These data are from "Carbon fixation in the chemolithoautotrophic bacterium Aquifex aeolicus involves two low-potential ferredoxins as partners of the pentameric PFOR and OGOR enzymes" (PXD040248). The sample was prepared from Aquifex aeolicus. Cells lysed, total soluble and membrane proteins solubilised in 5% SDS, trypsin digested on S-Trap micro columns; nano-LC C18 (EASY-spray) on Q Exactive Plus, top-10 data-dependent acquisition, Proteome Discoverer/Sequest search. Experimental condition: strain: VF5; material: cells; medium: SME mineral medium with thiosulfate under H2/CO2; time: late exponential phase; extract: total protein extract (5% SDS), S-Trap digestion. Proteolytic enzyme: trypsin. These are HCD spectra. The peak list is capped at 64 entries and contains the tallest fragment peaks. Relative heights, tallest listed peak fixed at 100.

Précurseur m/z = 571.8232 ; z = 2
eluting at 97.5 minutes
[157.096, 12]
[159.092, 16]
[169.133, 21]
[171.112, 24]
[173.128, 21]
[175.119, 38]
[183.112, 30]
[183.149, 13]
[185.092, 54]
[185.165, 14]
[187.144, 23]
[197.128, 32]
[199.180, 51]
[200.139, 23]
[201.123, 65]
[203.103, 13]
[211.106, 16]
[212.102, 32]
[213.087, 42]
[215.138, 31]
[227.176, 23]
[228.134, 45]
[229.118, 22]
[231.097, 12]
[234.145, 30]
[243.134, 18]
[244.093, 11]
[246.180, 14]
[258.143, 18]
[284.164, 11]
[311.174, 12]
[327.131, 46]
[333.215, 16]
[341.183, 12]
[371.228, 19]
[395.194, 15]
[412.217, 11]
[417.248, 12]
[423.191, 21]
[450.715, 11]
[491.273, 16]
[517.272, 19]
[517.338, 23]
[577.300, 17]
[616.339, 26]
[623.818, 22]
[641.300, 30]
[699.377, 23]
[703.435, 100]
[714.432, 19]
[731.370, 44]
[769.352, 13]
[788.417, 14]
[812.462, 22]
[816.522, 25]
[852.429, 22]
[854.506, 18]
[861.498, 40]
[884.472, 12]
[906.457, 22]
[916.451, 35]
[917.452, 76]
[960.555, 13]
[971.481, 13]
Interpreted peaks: 234.145 = y2, 333.215 = y3, 517.338 = y5, 703.435 = y7, 816.522 = y8, 213.087 = b2, 327.131 = b3, 423.191 = b4-17, 185.092 = a2, 258.143 = internal SVA, 371.228 = internal ISVA, 412.217 = internal PNIS
Suggested sequence: DPNISVALVSK
Est. probability: 99%
Formula: C50H87N13O17
Calculated monoisotopic mass: 1141.6343 Da
Precursor mass error: -2.1 ppm
Cleavages seen: 6 of 10
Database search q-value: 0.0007
Protein match: Succinate dehydrogenase flavoprotein subunit (frdA, O66855)
Residues: 27-37
Taxon: Aquifex aeolicus
Neutral mass: 1141.632 Da
Stretches of unproven order: D1-P2, S5-V6, A7-L8, S10-K11